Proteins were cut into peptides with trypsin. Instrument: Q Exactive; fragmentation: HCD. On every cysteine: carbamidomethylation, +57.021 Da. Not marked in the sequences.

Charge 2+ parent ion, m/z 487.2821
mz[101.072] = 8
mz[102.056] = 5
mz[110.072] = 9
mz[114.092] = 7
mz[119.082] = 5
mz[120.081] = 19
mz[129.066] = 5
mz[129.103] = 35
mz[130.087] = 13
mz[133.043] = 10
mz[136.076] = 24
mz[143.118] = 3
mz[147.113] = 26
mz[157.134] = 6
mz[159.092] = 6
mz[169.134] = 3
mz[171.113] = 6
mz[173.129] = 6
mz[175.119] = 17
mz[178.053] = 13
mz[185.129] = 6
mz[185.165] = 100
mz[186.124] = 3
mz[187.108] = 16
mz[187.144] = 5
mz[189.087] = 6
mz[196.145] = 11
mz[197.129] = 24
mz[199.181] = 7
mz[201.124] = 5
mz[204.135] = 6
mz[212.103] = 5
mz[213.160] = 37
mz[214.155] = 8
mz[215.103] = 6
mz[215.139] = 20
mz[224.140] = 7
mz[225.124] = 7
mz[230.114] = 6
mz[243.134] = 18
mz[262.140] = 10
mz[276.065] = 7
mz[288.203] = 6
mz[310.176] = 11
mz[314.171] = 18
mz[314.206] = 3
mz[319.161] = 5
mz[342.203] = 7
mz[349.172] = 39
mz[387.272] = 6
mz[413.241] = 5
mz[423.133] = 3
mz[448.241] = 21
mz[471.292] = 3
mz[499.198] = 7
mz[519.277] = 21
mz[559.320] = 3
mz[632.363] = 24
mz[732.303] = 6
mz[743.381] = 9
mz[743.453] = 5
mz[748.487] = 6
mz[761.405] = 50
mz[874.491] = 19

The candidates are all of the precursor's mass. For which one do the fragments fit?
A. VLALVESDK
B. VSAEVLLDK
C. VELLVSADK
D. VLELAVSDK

The answer is D. Looking at matched b and y ions, we get 6 for A, 4 for B, 6 for C and 10 for D.

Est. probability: 99%
What each peak is: 185.165 -> a2 | 761.405 -> y7 | 349.172 -> y3 | 213.160 -> b2 | 129.103 -> y1-H2O | 147.113 -> y1 | 632.363 -> y6 | 448.241 -> y4 | 519.277 -> y5 | 215.139 -> int. LE-CO | 874.491 -> y8 | 243.134 -> int. LE | 314.171 -> int. ELA | 187.108 -> int. VS | 130.087 -> y1-NH3 | 262.140 -> y2 | 225.124 -> int. LE-H2O | 342.203 -> b3 | 157.134 -> int. LA-CO | 171.113 -> int. AV | 185.129 -> int. LA | 102.056 -> E immonium | 413.241 -> int. ELAV | 314.206 -> a3 | 143.118 -> int. AV-CO